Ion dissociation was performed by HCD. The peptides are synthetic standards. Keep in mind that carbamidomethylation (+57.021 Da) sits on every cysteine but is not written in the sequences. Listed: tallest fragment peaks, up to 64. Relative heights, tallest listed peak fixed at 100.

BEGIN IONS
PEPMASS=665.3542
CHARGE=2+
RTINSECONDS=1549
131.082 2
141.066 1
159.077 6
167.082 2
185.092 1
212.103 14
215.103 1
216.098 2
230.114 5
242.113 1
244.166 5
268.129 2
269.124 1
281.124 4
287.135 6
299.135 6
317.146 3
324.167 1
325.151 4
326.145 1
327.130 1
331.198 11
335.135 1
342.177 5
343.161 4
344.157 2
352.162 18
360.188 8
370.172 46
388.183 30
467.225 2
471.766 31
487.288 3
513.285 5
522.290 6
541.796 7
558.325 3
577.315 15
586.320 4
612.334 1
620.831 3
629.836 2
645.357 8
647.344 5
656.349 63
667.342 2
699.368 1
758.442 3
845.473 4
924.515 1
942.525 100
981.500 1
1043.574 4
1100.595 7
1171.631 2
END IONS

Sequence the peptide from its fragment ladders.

Given a precursor m/z of 665.3542 and a charge of 2+, the neutral mass equals 1328.694 Da.

y-ion ladder, read starting at the C-terminus, from H2O plus a proton (19.018):
y2 244.166: +225.148 = a gap consistent with K + P
y3 331.198: +87.032 = S
y? 487.288: +156.090 = a gap consistent with R, or G + V
y? 558.325: +71.037 = A
y? 645.357: +87.032 = S
y? 758.442: +113.085 = L/I
y? 845.473: +87.031 = S
y? 942.525: +97.052 = P
y? 1043.574: +101.049 = T
y? 1100.595: +57.021 = G
y? 1171.631: +71.036 = A
From the final y ion to the whole peptide (MH+): 158.07 = a gap consistent with A + S, or G + T

b series read N-terminus first; origin at a proton (1.007):
b2 159.077: +158.070 = a gap consistent with A + S, or G + T
b3 230.114: +71.037 = A
b4 287.135: +57.021 = G
b5 388.183: +101.048 = T

Combined: [158.070 Da]AGTPSLSA[156.090 Da]S[225.148 Da]. These steps give only the mass of each gap. L = Leu or Ile.

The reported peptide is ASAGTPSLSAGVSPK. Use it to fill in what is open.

158.070 Da is AS, whose residues add up to 158.069.
156.090 Da is GV, whose residues add up to 156.090.
225.148 Da is PK, whose residues add up to 225.148.
The whole peptide comes to 1328.694 Da, against 1328.694 measured.

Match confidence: confident
Peak identities: 131.082 a2; 141.066 b2-H2O; 159.077 b2; 167.082 internal PS-H2O; 185.092 internal PS; 212.103 b3-H2O; 216.098 internal SAG; 230.114 b3; 244.166 y2; 269.124 b4-H2O; 287.135 b4; 317.146 internal SAGT; 331.198 y3; 343.161 internal GTPS; 360.188 a5; 370.172 b5-H2O; 388.183 b5; 467.225 b6-H2O; 471.766 y10^2; 487.288 y5; 513.285 y11-H2O^2; 522.290 y11^2; 541.796 y12-H2O^2; 558.325 y6; 577.315 y13-H2O^2; 586.320 y13^2; 620.831 y14-H2O^2; 629.836 y14^2; 645.357 y7; 656.349 precursor-H2O^2; 667.342 b8-H2O; 758.442 y8; 845.473 y9; 924.515 y10-H2O; 942.525 y10; 981.500 b12-H2O; 1043.574 y11; 1100.595 y12; 1171.631 y13